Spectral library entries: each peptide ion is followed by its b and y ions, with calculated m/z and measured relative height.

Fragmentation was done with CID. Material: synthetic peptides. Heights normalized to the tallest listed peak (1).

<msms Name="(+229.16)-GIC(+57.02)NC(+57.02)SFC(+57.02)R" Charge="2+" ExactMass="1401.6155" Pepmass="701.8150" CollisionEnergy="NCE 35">
<x>287.192 335.150 365.144 400.276 422.165 482.218 502.181 558.723 560.306 569.250 674.349 729.281 834.380 843.324 921.412 1003.354 1068.480 1116.438 1228.511</x>
<RelativeIntensity>0.27 0.05 0.10 0.37 0.02 0.12 0.02 0.05 0.29 0.24 0.51 0.15 0.32 0.27 0.49 0.44 0.71 0.22 1.00</RelativeIntensity>
<ann>"b1" "y2" "y5^2" "b2" "y6^2" "y3" "y7^2" "y8^2" "b3" "y4" "b4" "y5" "b5" "y6" "b6" "y7" "b7" "y8" "b8"</ann>
</msms>

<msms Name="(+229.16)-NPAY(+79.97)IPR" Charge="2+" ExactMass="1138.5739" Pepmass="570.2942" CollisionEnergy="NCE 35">
<x>175.119 272.172 344.213 385.256 398.691 441.266 512.303 628.285 699.323 755.333 796.375 868.417 965.469</x>
<RelativeIntensity>0.05 0.13 0.64 0.04 0.03 0.01 0.10 0.04 0.03 0.20 1.00 0.37 0.05</RelativeIntensity>
<ann>"y1" "y2" "b1" "y3" "y6^2" "b2" "b3" "y4" "y5" "b4" "y6" "b5" "b6"</ann>
</msms>

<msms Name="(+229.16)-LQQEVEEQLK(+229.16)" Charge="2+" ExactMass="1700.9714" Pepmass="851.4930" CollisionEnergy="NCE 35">
<x>343.254 376.276 471.313 489.360 599.371 616.340 617.418 680.370 728.414 746.461 827.482 875.504 956.525 974.572 1085.568 1103.615 1213.626 1231.673 1326.710 1359.732</x>
<RelativeIntensity>0.40 0.66 0.40 0.42 0.46 0.05 0.57 0.01 1.00 0.73 0.62 0.61 0.80 0.65 0.78 0.46 0.57 0.35 0.55 0.47</RelativeIntensity>
<ann>"b1" "y1" "b2" "y2" "b3" "y8^2" "y3" "y9^2" "b4" "y4" "b5" "y5" "b6" "y6" "b7" "y7" "b8" "y8" "b9" "y9"</ann>
</msms>

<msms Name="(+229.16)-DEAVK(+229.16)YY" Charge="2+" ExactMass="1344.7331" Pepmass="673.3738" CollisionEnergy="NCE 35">
<x>345.197 474.240 501.279 545.277 582.837 644.345 702.402 801.471 872.508 1001.603</x>
<RelativeIntensity>0.49 0.49 1.00 0.38 0.94 0.39 0.44 0.24 0.53 0.40</RelativeIntensity>
<ann>"b1" "b2" "y6^2" "b3" "b6^2" "b4" "y3" "y4" "y5" "b5"</ann>
</msms>

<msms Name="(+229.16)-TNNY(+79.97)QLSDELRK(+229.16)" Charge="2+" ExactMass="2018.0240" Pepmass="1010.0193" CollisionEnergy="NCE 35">
<x>331.218 376.276 445.261 532.377 545.327 559.304 609.356 645.461 730.871 774.503 787.893 802.333 822.385 844.914 889.530 930.392 976.562 1043.476 1089.646 1130.508 1217.705 1245.535 1374.578 1460.735 1487.662 1574.778 1643.763 1688.821</x>
<RelativeIntensity>0.02 0.23 0.04 0.08 0.01 0.10 0.01 0.27 0.03 1.00 0.08 0.04 0.18 0.09 0.08 0.46 0.15 0.14 0.06 0.03 0.06 0.54 0.17 0.05 0.03 0.05 0.11 0.01</RelativeIntensity>
<ann>"b1" "y1" "b2" "y2" "y7^2" "b3" "y8^2" "y3" "y9^2" "y4" "y10^2" "b4" "b11^2" "y11^2" "y5" "b5" "y6" "b6" "y7" "b7" "y8" "b8" "b9" "y9" "b10" "y10" "b11" "y11"</ann>
</msms>

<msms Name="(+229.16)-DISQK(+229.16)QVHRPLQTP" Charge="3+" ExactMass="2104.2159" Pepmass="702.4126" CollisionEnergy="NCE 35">
<x>217.118 345.197 458.281 515.818 538.304 545.313 555.314 579.848 629.382 673.372 711.415 716.933 775.962 780.962 824.488 848.474 881.030 945.060 947.542 995.584 1075.601 1257.757 1394.816</x>
<RelativeIntensity>0.03 0.35 0.11 0.22 0.05 0.08 0.16 0.92 0.70 0.11 0.19 0.11 0.70 0.08 0.30 0.41 1.00 0.43 0.16 0.16 0.11 0.05 0.05</RelativeIntensity>
<ann>"y2" "b1" "b2" "b5^2" "y9^2" "b3" "y5" "b6^2" "b7^2" "b4" "y6" "y10^2" "b9^2" "y11^2" "b10^2" "y7" "b11^2" "b12^2" "y8" "b13^2" "y9" "b7" "b8"</ann>
</msms>

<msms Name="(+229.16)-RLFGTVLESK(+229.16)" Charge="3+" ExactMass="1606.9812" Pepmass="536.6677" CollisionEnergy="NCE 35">
<x>193.639 232.158 323.716 352.226 353.221 376.276 386.271 402.755 452.284 453.279 463.308 499.355 508.826 573.348 592.350 616.864 646.424 703.445 705.434 804.503 903.561 905.551 962.572 1016.645 1145.688</x>
<RelativeIntensity>0.02 0.02 0.02 0.04 0.02 0.26 0.02 0.26 0.64 0.04 0.98 0.02 0.56 1.00 0.81 0.19 0.01 0.02 0.42 0.13 0.18 0.03 0.01 0.04 0.02</RelativeIntensity>
<ann>"b1^2" "y2^2" "b3^2" "b4^2" "y4^2" "y1" "b1" "y5^2" "b6^2" "y6^2" "y2" "b2" "b7^2" "b8^2" "y3" "b9^2" "b3" "b4" "y4" "y5" "b6" "y6" "y7" "b7" "b8"</ann>
</msms>

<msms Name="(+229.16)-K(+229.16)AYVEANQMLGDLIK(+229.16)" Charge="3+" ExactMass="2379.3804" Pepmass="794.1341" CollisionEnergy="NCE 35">
<x>376.276 411.268 460.802 489.360 525.323 560.842 587.428 602.444 617.863 658.465 681.893 717.471 730.903 747.413 774.492 803.955 821.529 832.466 887.576 889.979 920.597 946.521 1003.063 1018.617 1049.640 1120.677 1146.675 1234.720 1260.718 1331.755 1362.778</x>
<RelativeIntensity>0.19 0.03 0.04 0.20 0.15 0.10 0.02 0.20 0.21 0.01 1.00 0.12 0.01 0.58 0.48 0.17 0.02 0.16 0.27 0.57 0.03 0.40 0.25 0.11 0.04 0.04 0.02 0.04 0.02 0.02 0.01</RelativeIntensity>
<ann>"y1" "b3^2" "b4^2" "y2" "b5^2" "b6^2" "b1" "y3" "b7^2" "b2" "b8^2" "y4" "y11^2" "b9^2" "y5" "b10^2" "b3" "b11^2" "y6" "b12^2" "b4" "b13^2" "b14^2" "y7" "b5" "b6" "y8" "b7" "y9" "y10" "b8"</ann>
</msms>

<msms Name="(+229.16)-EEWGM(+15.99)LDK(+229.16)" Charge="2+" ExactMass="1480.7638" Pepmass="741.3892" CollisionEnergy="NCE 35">
<x>376.276 488.255 674.335 994.523 1106.503</x>
<RelativeIntensity>1.00 0.40 0.40 0.20 0.60</RelativeIntensity>
<ann>"y1" "b2" "b3" "y6" "b7"</ann>
</msms>